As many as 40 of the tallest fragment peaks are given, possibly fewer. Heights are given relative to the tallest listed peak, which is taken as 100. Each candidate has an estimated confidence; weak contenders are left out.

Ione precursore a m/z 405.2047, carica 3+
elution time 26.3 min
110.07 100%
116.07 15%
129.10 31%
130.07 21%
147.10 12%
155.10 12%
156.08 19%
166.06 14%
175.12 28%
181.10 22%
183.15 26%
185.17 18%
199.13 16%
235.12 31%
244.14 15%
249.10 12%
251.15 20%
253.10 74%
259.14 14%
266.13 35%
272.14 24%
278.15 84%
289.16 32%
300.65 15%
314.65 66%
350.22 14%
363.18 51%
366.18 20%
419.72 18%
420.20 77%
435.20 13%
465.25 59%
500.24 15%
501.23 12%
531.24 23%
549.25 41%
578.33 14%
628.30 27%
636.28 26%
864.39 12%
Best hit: VIHDISEMNR [very high]
Modified residues: none
Calculated mass: 1212.5921 Da
Precursor mass error: +0.1 ppm
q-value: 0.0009
Protein match: Phosphoenolpyruvate synthase (ppsA, P23538)
Species: Escherichia coli
Precursor neutral mass: 1212.592 Da
Residues whose order the peaks leave open: V1-I2
Annotation:
imm(H)	110.07
y1	175.12
a2	185.17
int IH	251.15
int HD	253.10
y2-NH3	272.14
y2	289.16
b3	350.22
y6-H2O++	366.18
y3	420.20
b4	465.25
y8++	501.23
y4-H2O	531.24
y4	549.25
b5	578.33
y5	636.28
y7	864.39

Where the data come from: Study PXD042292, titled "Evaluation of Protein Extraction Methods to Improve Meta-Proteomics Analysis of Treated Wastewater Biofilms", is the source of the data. Proteins were digested with trypsin. The measurements were made on Q Exactive HF.